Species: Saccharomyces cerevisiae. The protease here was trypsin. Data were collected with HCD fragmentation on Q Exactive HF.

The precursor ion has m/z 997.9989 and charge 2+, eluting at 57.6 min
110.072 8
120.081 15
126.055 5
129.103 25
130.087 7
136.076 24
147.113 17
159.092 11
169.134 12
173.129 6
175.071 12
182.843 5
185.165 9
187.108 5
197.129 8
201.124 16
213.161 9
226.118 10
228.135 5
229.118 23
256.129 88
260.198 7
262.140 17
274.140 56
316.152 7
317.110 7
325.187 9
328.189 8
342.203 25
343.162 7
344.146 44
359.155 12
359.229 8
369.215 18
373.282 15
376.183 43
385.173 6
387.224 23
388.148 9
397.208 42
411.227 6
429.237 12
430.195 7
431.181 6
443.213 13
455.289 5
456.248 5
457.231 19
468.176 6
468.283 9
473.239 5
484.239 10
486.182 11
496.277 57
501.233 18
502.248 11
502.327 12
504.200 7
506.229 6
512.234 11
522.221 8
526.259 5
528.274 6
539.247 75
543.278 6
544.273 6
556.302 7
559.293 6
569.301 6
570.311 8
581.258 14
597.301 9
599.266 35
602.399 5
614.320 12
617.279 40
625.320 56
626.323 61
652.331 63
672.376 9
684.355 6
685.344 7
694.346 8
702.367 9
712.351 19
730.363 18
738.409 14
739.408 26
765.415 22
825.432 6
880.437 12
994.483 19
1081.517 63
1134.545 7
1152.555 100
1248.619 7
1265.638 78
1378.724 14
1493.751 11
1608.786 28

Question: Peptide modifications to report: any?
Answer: Modifications to report: none.

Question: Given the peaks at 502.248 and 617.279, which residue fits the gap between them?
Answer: Observed 115.031, residue mass 115.027, matched to aspartate (D).

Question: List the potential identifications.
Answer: SSVIDDIIASNDILYNDK
Match confidence: confident, 99%
Next best: none in contention

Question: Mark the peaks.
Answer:
y1-H2O 129.103
y1-NH3 130.087
immonium Y 136.076
y1 147.113
b2 175.071
int VI-CO 185.165
int SV 187.108
int ID-CO 201.124
int VI 213.161
int ID 229.118
b3-H2O 256.129
y2 262.140
b3 274.140
int SND 317.110
int VID 328.189
int DII 342.203
int NDI 343.162
int IDD 344.146
y3-NH3 359.155
a4 359.229
b4-H2O 369.215
y3 376.183
b4 387.224
int ASND 388.148
int SNDI 430.195
int VIDD 443.213
int NDIL 456.248
int IDDI 457.231
b5-H2O 484.239
b5 502.248
int LYND 506.229
y4-NH3 522.221
y4 539.247
b6-H2O 599.266
b6 617.279
y5 652.331
a7 702.367
b7-H2O 712.351
b7 730.363
y6 765.415
b8-H2O 825.432
y7 880.437
y8 994.483
y9 1081.517
y10-H2O 1134.545
y10 1152.555
y11-NH3 1248.619
y11 1265.638
y12 1378.724
y13 1493.751
y14 1608.786